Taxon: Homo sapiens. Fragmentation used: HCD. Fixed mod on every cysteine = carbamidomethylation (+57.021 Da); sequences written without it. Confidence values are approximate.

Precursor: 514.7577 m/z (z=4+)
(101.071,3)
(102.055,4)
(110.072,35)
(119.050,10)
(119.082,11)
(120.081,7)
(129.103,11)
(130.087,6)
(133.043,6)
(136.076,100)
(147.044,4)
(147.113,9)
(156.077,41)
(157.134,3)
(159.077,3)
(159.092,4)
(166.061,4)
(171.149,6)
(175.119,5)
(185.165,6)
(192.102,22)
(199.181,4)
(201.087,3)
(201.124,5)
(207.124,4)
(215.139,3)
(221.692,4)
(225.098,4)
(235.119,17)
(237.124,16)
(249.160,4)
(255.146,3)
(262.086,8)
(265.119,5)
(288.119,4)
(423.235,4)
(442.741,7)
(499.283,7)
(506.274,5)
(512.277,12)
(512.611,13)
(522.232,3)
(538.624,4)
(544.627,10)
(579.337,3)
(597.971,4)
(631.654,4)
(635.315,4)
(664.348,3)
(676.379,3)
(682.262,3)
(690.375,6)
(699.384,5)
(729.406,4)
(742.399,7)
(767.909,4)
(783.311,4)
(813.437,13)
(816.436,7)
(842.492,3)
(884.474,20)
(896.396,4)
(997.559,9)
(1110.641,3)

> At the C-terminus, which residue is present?
It is histidine (H).

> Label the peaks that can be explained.
imm Y (136.076); y1 (156.077); imm H (110.072); y8 (884.474); PH internal (235.119); a2 (237.124); y7 (813.437); y14(3+) 13C (512.611); y14(3+) (512.277); y15(3+) (544.627); y9 (997.559); TC internal (262.086); y8(2+) (442.741); y15(2+) (816.436); y6 (742.399); y9(2+) (499.283); y13-H2O(2+) (690.375); imm C(cam) (133.043); y13(2+) (699.384); b2 (265.119); PH-CO internal (207.124); PHSAEI internal (635.315); SAE internal (288.119); y4 (423.235); y14(2+) (767.909); HS internal (225.098); imm E (102.055); y16(3+) (597.971); y17(3+) (631.654); y2 (255.146); PHSAE internal (522.232); SA internal (159.077); y5 (579.337); y10 (1110.641); AE internal (201.087)

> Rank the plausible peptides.
YTCPHSAEILAAYRPAVH - high

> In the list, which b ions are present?
b2.

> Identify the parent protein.
Chloride intracellular channel protein 3 (CLIC3, O95833), residues 217 to 234.

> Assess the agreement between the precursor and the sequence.
Calculation gives m/z 514.7572, hence an error of +1.0 ppm.

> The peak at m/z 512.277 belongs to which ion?
The ion y14(3+) accounts for m/z 512.277: the last 14 residues (HSAEILAAYRPAVH), charge 3+.